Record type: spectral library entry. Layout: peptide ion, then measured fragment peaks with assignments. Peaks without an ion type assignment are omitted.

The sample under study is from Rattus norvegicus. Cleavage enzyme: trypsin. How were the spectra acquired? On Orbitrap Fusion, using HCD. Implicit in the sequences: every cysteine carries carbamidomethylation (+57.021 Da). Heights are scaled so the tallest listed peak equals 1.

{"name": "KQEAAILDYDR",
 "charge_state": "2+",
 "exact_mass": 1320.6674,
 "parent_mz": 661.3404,
 "ions": [[136.076, 0.154, "immonium Y"], [175.119, 0.293, "y1"], [239.151, 0.150, "b2-H2O"], [240.133, 0.270, "b2-NH3"], [257.161, 0.103, "b2"], [386.204, 0.128, "b3"], [453.209, 0.309, "y3"], [528.279, 0.123, "b5"], [568.240, 0.123, "y4"], [588.283, 0.131, "y10-H2O^2"], [641.361, 0.086, "b6"], [652.826, 0.304, "p-NH3^2"], [681.314, 0.311, "y5"], [794.405, 0.270, "y6"], [865.438, 0.418, "y7"], [869.474, 0.128, "b8"], [936.486, 0.478, "y8"], [1065.519, 1.000, "y9"], [1193.575, 0.581, "y10"]]}
Confidence: 99%

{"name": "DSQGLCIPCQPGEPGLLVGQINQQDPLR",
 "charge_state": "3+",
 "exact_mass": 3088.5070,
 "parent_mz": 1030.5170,
 "ions": [[155.082, 0.114, "internal-PG"], [175.119, 0.121, "y1"], [268.165, 0.170, "internal-PGL"], [284.123, 0.134, "internal-PGE"], [381.252, 0.129, "internal-PGLL"], [385.256, 0.520, "y3"], [386.150, 0.306, "internal-PCQ"], [388.148, 0.161, "b4"], [480.318, 0.110, "internal-PGLLV"], [500.287, 0.122, "y4"], [501.227, 0.155, "b5"], [628.336, 0.151, "y5"], [661.260, 0.240, "b6"], [669.266, 0.628, "internal-PCQPGE"], [757.308, 0.113, "b7-NH3"], [774.345, 0.500, "b7"], [824.468, 0.450, "y15^2"], [870.444, 0.606, "y7"], [966.019, 0.328, "y18^2"], [966.524, 0.484, "y18^2 M+1"], [983.529, 0.283, "y8"], [1111.586, 0.214, "y9"], [1149.579, 0.131, "y21-H2O^2"], [1158.597, 0.365, "y21^2"], [1168.608, 1.000, "y10"], [1267.673, 0.479, "y11"], [1380.764, 0.237, "y12"], [1442.599, 0.185, "b13"], [1647.931, 0.357, "y15"]]}
Confidence: 90%

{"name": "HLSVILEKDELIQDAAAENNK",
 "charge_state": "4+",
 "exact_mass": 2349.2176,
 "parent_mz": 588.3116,
 "ions": [[110.071, 0.416, "immonium H"], [129.102, 0.481, "y1-H2O"], [147.113, 0.288, "y1"], [251.151, 0.526, "b2"], [261.158, 0.333, "y2"], [504.245, 0.403, "y4"], [550.332, 0.321, "b5"], [575.280, 0.904, "y5"], [582.817, 0.519, "b10^2"], [630.845, 0.391, "b11-NH3^2"], [639.356, 0.781, "b11^2"], [646.319, 1.000, "y6"], [695.904, 0.437, "b12^2"], [717.353, 0.419, "y7"], [792.463, 0.489, "b7"], [817.443, 0.437, "b14^2"], [832.385, 0.422, "y8"]]}
Confidence: 99%